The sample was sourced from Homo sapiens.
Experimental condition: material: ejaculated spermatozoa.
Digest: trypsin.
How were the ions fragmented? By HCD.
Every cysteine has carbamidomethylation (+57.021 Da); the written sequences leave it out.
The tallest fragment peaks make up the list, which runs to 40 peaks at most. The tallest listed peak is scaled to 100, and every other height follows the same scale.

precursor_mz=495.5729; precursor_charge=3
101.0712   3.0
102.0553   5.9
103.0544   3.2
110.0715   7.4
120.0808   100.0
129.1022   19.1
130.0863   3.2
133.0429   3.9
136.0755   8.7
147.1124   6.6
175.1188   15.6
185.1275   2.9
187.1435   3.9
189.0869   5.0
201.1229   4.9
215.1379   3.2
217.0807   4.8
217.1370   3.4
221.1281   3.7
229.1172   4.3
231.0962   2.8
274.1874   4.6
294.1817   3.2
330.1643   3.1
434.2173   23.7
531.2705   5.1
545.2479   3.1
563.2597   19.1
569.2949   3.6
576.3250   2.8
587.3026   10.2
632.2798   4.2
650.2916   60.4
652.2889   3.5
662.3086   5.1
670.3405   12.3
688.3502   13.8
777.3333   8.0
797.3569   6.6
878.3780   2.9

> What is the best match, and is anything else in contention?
{"KTELDTFSECVR": 0.99}

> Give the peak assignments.
120.0808 is imm. F, 650.2916 is y5, 434.2173 is y3, 563.2597 is y4, 175.1188 is y1, 688.3502 is b6, 670.3405 is b6-H2O, 587.3026 is b5, 797.3569 is y6, 102.0553 is imm. E, 189.0869 is int DT-CO, 201.1229 is int LD-CO, 217.0807 is int DT, 274.1874 is y2, 229.1172 is int LD, 632.2798 is y5-H2O, 133.0429 is imm. C(cam), 569.2949 is b5-H2O, 545.2479 is y4-H2O, 330.1643 is int LDT, 231.0962 is int TE

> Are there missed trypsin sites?
Yes; the enzyme missed 1, after K1.

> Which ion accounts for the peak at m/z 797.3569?
m/z 797.3569 is assigned as y6, that is, the last 6 residues (FSECVR), charge 1+.